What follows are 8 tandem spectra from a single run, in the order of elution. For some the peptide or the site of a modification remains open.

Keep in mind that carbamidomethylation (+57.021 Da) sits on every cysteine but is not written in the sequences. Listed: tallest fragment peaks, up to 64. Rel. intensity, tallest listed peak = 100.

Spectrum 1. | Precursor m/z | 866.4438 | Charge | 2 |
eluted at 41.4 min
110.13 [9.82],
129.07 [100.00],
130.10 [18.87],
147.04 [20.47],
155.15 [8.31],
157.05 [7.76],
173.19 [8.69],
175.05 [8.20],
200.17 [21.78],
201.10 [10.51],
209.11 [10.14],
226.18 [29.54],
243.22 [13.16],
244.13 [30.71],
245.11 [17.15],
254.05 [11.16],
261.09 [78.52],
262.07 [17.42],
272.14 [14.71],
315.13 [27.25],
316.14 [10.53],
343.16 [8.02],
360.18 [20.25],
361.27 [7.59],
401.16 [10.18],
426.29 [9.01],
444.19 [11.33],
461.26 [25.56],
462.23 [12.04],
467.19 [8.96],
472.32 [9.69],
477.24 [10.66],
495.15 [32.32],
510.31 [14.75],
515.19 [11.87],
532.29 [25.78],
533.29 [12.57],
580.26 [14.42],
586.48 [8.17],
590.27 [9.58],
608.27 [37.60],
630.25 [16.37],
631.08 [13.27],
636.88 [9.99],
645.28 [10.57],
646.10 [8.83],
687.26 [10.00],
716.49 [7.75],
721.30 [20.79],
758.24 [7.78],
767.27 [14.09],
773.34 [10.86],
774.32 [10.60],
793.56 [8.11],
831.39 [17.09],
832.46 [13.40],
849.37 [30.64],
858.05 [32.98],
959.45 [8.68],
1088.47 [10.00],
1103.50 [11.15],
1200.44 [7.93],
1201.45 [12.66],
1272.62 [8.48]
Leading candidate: AKDEADE[+14.0157]KDAIATVNK (prob. 0.85)
Fragment ions: y1-H2O (129.07), y1 (147.04), b2 (200.17), y2-NH3 (244.13), y2 (261.09), b3 (315.13), y3-NH3 (343.16), y3 (360.18), b4 (444.19), y4 (461.26), b5 (515.19), y5 (532.29), b6 (630.25), y6 (645.28), y7 (716.49), b7 (773.34), y8 (831.39), y9 (959.45)

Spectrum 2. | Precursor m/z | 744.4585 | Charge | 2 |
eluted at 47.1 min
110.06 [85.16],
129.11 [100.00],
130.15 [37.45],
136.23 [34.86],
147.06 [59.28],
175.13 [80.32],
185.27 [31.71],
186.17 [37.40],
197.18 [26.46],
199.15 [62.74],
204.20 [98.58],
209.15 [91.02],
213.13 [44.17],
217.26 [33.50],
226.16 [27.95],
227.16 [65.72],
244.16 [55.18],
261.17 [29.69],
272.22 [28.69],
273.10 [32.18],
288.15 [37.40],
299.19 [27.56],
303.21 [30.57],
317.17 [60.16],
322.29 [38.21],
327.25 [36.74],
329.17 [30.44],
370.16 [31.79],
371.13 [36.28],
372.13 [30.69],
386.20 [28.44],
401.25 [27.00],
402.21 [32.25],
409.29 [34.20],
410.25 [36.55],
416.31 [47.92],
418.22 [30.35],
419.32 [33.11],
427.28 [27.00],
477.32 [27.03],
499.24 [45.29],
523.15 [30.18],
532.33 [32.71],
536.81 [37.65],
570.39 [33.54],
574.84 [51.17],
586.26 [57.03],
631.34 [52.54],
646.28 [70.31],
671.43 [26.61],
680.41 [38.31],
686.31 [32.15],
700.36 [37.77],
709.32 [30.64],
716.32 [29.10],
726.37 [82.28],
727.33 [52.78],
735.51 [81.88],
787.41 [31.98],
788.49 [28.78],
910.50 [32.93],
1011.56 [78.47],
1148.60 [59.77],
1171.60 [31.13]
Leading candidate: [+26.0157]-VTIHTARPGIVIGK (prob. 0.80)
Fragment ions: H immonium (110.06), y1-H2O (129.11), y1 (147.06), y2-H2O (186.17), a2 (199.15), y2 (204.20), b2-H2O (209.15), b2 (227.16), y3-H2O (299.19), y3 (317.17), y4 (416.31), b4 (477.32), y11++ (574.84), y6 (586.26), b6-H2O or y12++ (631.34), b13++ (671.43), p-H2O++ (735.51), y9 (910.50), y10 (1011.56), y11 (1148.60), b11 (1171.60)

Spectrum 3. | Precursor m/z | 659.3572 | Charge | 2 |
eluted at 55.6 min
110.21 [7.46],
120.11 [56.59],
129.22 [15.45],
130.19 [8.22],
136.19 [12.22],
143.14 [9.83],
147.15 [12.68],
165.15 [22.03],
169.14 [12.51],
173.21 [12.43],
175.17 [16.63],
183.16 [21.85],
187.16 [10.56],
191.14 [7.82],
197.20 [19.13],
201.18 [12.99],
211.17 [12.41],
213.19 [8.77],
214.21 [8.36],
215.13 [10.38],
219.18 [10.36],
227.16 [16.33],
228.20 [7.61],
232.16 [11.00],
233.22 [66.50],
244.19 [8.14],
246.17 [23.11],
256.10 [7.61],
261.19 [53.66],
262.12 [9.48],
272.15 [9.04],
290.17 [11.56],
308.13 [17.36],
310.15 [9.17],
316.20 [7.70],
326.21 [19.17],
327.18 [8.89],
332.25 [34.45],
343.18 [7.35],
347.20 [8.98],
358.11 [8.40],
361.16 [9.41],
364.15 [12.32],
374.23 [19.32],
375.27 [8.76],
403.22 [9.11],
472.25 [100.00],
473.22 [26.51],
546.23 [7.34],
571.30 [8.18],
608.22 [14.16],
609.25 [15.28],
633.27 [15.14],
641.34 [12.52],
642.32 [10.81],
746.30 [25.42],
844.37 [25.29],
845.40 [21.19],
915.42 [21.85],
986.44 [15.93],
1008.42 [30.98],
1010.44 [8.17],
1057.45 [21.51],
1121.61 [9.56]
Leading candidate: LFAAAGQ[+0.9840]SVPEVK (prob. 0.95)
Fragment ions: F immonium (120.11), y1 (147.15), a2 (233.22), y2 (246.17), b2 (261.19), b3 (332.25), y3-NH3 (358.11), b4 (403.22), y4 (472.25), y4 13C (473.22), y5 (571.30), y6-NH3 (641.34), y8 (844.37), y9 (915.42), y10 (986.44), y11 (1057.45)

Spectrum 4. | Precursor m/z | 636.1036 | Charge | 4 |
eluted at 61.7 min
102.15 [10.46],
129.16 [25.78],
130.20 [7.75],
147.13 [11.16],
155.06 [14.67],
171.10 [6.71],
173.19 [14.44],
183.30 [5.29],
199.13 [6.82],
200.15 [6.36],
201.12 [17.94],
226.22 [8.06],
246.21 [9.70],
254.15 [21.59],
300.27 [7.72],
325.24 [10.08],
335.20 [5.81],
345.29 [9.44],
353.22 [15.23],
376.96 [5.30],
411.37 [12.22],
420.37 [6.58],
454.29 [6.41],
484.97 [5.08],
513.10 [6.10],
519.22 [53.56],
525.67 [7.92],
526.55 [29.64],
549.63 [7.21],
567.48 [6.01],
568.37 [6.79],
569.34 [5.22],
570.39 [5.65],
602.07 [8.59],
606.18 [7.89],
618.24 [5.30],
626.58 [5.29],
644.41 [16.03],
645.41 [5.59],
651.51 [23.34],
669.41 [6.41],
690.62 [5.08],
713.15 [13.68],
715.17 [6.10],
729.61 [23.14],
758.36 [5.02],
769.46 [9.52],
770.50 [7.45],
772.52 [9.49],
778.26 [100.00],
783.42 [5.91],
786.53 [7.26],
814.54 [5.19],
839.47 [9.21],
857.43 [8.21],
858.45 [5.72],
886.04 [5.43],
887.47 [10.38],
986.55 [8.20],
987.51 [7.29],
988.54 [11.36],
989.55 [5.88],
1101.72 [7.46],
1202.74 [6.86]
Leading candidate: VTAKPATTSEPGVVTLTDKPSDVVK picked at isotope +1 (prob. 0.99)
Fragment ions: y1-H2O (129.16), y1 (147.13), a2 or y3++ (173.19), b2 (201.12), y2 (246.21), b3-H2O (254.15), b7++ (335.20), y3 (345.29), y15+++ (519.22), b6 (568.37), y11++ (602.07), y6 (644.41), y6 13C (645.41), y12++ (651.51), b7 (669.41), y14++ (729.61), b8 (770.50), y7 (772.52), y15++ (778.26), b9-H2O (839.47), b9 (857.43), b9 13C (858.45), y17++ (886.04), y8 (887.47), b10 (986.55), y9 (988.54), y9 13C (989.55), y10 (1101.72), y11 (1202.74)

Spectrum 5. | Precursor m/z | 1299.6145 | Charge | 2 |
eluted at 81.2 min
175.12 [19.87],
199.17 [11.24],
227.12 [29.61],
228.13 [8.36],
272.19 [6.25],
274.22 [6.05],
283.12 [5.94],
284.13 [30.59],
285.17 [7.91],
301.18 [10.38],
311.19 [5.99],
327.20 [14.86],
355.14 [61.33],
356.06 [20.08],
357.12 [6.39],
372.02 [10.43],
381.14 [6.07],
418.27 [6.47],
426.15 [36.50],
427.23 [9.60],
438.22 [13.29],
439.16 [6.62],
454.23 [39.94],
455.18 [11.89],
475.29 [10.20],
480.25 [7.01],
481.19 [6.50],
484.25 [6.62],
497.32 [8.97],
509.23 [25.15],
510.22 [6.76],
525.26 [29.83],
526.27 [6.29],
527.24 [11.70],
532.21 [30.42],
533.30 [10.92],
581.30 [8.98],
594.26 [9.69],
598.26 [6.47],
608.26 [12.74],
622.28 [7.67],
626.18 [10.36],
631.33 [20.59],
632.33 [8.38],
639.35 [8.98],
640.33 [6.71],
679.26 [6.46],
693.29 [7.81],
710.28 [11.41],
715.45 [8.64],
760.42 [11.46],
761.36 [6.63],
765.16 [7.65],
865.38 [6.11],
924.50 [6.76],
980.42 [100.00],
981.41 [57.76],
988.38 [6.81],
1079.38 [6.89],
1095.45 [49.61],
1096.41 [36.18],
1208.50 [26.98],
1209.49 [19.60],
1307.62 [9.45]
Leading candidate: TAPEGAVANAYDMVIN[+0.9840]GYEVGGGSVR (prob. 0.40)
Fragment ions: y1 (175.12), y2 (274.22), b4-H2O (381.14), y4 (418.27), b5-H2O (438.22), y5 (475.29), b6-H2O (509.23), b6 (527.24), y6 (532.21), y6 13C (533.30), a7 (598.26), b7-H2O (608.26), b7 (626.18), y7 (631.33), y7 13C (632.33), b8-H2O (679.26), y8 (760.42), y8 13C (761.36), b10-NH3 (865.38), y10 (980.42), y10 13C (981.41), y11 (1095.45), y11 13C (1096.41), y12 (1208.50), y12 13C (1209.49), y13 (1307.62)

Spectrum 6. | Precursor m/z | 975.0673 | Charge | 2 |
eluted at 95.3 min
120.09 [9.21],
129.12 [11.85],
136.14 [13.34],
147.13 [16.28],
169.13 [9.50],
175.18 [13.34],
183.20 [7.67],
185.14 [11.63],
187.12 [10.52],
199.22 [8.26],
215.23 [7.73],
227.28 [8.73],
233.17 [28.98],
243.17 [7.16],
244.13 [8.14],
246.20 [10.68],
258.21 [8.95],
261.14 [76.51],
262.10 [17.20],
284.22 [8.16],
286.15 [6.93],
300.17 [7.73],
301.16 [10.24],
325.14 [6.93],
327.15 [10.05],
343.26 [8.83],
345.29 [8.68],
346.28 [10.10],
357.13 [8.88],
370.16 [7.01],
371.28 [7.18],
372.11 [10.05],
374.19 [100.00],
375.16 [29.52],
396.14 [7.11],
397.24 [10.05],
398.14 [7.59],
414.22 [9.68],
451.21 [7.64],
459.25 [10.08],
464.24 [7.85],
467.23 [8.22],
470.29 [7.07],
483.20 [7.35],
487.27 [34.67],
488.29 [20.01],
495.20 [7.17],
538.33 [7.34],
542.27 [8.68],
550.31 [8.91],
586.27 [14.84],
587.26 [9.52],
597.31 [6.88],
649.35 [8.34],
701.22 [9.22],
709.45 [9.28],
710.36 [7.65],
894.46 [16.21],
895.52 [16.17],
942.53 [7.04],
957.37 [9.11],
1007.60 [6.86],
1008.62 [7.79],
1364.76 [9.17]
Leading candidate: [+26.0157]-YALLVDQLIGQHQVVVK (prob. 0.90)
Fragment ions: y1-H2O (129.12), Y immonium (136.14), y1 (147.13), a2 (233.17), b2-H2O (243.17), y2 (246.20), b2 (261.14), y3-H2O (327.15), y3 (345.29), a3 (346.28), b3-NH3 (357.13), b3 (374.19), b3 13C (375.16), a4 (459.25), b4-NH3 (470.29), b4 (487.27), b5 (586.27), b6 (701.22), y6 (709.45), y8 (894.46), b8 (942.53), y9 (1007.60)

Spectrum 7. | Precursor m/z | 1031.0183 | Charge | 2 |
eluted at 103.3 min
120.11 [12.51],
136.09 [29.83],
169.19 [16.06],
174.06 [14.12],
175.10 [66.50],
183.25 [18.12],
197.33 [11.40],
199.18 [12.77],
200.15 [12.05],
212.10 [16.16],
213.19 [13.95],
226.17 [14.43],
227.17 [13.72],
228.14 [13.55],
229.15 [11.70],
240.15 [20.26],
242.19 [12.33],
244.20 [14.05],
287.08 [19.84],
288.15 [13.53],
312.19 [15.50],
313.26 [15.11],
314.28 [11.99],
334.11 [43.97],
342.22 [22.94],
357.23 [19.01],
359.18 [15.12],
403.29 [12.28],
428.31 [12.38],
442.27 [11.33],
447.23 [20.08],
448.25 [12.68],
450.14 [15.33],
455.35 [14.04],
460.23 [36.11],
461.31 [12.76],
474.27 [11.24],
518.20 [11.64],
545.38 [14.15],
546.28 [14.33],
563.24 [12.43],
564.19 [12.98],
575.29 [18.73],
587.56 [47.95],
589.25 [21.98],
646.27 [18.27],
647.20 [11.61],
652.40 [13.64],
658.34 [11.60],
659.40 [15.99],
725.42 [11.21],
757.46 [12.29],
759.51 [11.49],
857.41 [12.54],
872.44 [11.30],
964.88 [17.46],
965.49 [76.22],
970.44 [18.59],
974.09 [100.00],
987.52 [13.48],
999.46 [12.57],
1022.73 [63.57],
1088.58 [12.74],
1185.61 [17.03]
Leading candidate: DW[+31.9898]LQAIESVIREEGVER (prob. 0.90)
Fragment ions: y1 (175.10), y2-NH3 (287.08), b2 (334.11), y3 (403.29), y4-H2O (442.27), b3 (447.23), y4 (460.23), y4 13C (461.31), b4 (575.29), y10++ (587.56), y5 (589.25), b5 (646.27), y7-NH3 (857.41), y8-NH3 (970.44), y8 (987.52)

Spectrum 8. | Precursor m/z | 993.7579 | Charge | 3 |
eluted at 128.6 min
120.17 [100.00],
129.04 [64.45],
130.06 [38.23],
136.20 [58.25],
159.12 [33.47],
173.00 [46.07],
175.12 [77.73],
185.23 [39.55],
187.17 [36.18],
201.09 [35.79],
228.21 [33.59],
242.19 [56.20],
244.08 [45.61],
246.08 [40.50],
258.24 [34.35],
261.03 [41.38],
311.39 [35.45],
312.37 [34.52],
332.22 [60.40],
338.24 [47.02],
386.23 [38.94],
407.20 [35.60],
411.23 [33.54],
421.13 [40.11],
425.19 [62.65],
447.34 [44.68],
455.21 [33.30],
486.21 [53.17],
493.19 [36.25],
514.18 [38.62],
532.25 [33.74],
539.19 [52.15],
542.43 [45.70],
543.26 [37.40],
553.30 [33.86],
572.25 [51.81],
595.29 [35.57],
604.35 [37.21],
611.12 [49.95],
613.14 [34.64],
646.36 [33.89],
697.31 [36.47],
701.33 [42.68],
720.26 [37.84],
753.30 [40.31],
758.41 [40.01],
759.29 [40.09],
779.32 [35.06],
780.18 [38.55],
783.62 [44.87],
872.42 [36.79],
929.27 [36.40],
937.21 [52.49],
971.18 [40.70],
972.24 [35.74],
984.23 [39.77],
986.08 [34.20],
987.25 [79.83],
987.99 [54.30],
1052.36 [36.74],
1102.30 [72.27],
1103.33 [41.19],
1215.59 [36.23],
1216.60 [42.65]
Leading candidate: MGTDNLFQTGFDFSDSLDDNGEFSYR picked at isotope +1 (prob. 0.98)
Fragment ions: F immonium (120.17), Y immonium (136.20), y1 (175.12), y2 (338.24), y3 (425.19), y4 (572.25), y5 (701.33), y13++ (753.30), y6 (758.41), b7 (779.32), y7 (872.42), y17++ (986.08), y9 (1102.30), y9 13C (1103.33), y10 (1215.59)

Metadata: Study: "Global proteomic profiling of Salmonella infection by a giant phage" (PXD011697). The origin of the sample is Salmonella phage SPN3US. The sample: material: cells; medium: M9CA medium with glucose. Cleavage enzyme: trypsin. MS used: Orbitrap Fusion Lumos. Fragment tolerance: 0.5 m/z.